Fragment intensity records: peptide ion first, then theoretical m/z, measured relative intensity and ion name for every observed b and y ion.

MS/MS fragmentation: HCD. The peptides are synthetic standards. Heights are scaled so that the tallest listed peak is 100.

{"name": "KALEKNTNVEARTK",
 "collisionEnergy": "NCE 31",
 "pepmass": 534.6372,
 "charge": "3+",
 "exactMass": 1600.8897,
 "mass": [147.113, 200.139, 248.160, 302.674, 313.223, 352.208, 393.229, 404.262, 409.230, 442.266, 450.251, 459.754, 475.299, 499.785, 516.775, 564.306, 570.361, 580.823, 604.341, 645.344, 701.886, 703.410, 728.399, 737.405, 785.452, 817.453, 899.495, 918.500, 1032.543],
 "ab": [2, 5, 3, 2, 5, 5, 3, 3, 3, 5, 8, 7, 21, 5, 3, 2, 3, 15, 56, 19, 53, 23, 8, 100, 2, 10, 3, 5, 6],
 "annotation": ["y1", "b2", "y2", "y5 2+", "b3", "y6 2+", "b7 2+", "y3", "y7 2+", "b4", "b8 2+", "y8 2+", "y4", "b9 2+", "y9 2+", "b10 2+", "b5", "y10 2+", "y5", "y11 2+", "y12 2+", "y6", "b13 2+", "y13 2+", "b7", "y7", "b8", "y8", "y9"]}

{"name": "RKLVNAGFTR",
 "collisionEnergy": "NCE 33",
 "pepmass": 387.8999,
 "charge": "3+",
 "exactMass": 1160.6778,
 "mass": [175.119, 199.647, 212.121, 249.182, 276.167, 285.203, 306.203, 341.722, 398.287, 423.235, 480.257, 497.356, 551.294, 611.399, 665.337, 739.457, 764.405],
 "ab": [24, 3, 3, 4, 24, 14, 3, 2, 22, 27, 100, 26, 61, 9, 25, 2, 2],
 "annotation": ["y1", "b3 2+", "y3 2+", "b4 2+", "y2", "b2", "b5 2+", "b6 2+", "b3", "y3", "y4", "b4", "y5", "b5", "y6", "b7", "y7"]}

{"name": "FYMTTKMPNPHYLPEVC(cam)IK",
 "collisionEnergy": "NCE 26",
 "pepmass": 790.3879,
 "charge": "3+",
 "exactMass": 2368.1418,
 "mass": [147.113, 260.197, 311.139, 442.180, 519.296, 543.227, 628.329, 648.339, 674.812, 733.877, 745.391, 756.344, 772.370, 799.397, 812.886, 858.475, 863.444, 903.410, 913.968, 964.492, 1021.539, 1030.012, 1114.506],
 "ab": [22, 11, 100, 11, 17, 11, 39, 17, 28, 33, 83, 33, 17, 44, 28, 39, 17, 17, 28, 44, 56, 39, 22],
 "annotation": ["y1", "y2", "b2", "b3", "y4", "b4", "y10 2+", "y5", "b11 2+", "y12 2+", "y6", "b12 2+", "b6", "y13 2+", "b13 2+", "y7", "y14 2+", "b7", "y15 2+", "y16 2+", "y8", "y17 2+", "b9"]}

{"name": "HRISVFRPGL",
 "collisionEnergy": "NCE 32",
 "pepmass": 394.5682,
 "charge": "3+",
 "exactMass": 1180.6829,
 "mass": [132.102, 147.587, 204.129, 247.645, 286.176, 294.167, 297.180, 407.251, 442.277, 448.764, 494.283, 522.819, 525.801, 589.346, 593.352, 688.414, 775.446, 888.530],
 "ab": [55, 24, 4, 33, 33, 28, 5, 4, 19, 11, 31, 33, 14, 100, 15, 19, 19, 5],
 "annotation": ["y1", "b2 2+", "b3 2+", "b4 2+", "y3", "b2", "b5 2+", "b3", "y4", "b7 2+", "b4", "y9 2+", "b9 2+", "y5", "b5", "y6", "y7", "y8"]}

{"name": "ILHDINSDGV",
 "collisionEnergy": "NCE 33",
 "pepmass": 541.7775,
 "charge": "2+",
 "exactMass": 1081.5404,
 "mass": [118.086, 175.108, 227.175, 290.135, 353.698, 364.234, 377.167, 397.214, 454.727, 479.261, 483.238, 592.345, 706.388, 793.420, 856.380, 908.447, 965.469],
 "ab": [56, 95, 7, 7, 8, 50, 3, 2, 3, 100, 2, 51, 34, 15, 2, 25, 26],
 "annotation": ["y1", "y2", "b2", "y3", "b6 2+", "b3", "y4", "b7 2+", "b8 2+", "b4", "b9 2+", "b5", "b6", "b7", "y8", "b8", "b9"]}